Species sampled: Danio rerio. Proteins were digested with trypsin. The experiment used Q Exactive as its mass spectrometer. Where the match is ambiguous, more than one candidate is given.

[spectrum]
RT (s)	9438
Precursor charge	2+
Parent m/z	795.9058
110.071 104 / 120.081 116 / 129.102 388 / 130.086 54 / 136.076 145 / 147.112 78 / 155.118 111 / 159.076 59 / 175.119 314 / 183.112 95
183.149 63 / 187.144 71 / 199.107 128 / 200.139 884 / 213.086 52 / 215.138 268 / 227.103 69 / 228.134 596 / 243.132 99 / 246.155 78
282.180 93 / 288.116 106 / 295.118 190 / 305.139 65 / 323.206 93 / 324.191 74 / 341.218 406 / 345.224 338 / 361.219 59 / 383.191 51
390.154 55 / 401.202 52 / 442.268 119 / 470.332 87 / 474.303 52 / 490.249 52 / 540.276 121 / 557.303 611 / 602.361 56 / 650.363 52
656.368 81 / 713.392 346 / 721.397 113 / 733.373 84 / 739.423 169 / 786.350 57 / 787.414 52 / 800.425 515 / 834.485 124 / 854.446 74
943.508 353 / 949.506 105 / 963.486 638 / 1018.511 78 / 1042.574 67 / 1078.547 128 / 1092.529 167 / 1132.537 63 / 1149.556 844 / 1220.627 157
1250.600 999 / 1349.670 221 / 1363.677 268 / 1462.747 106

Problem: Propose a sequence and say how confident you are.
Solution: NLLTGEYSGVPDVAR (90%)

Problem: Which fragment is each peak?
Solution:
  136.076 imm Y
  159.076 internal TG
  175.119 y1+
  187.144 internal LT-CO
  200.139 a2+
  213.086 internal PD
  215.138 internal LT
  228.134 b2+
  246.155 y2+
  288.116 internal TGE
  323.206 b3-H2O+
  324.191 b3-NH3+
  341.218 b3+
  345.224 y3+
  383.191 internal PDVA
  401.202 internal LTGE
  442.268 b4+
  540.276 y5-NH3+
  557.303 y5+
  656.368 y6+
  713.392 y7+
  800.425 y8+
  963.486 y9+
  1092.529 y10+
  1149.556 y11+
  1250.600 y12+
  1363.677 y13+
Apparently also in the isolation window: KLEAAEDIAFQLSR, 2+, precursor 795.93. Ions: y5+ 650.363, y6+ 721.397, y7+ 834.485, y8+ 949.506, y9+ 1078.547, y11+ 1220.627, y12+ 1349.670, y13+ 1462.747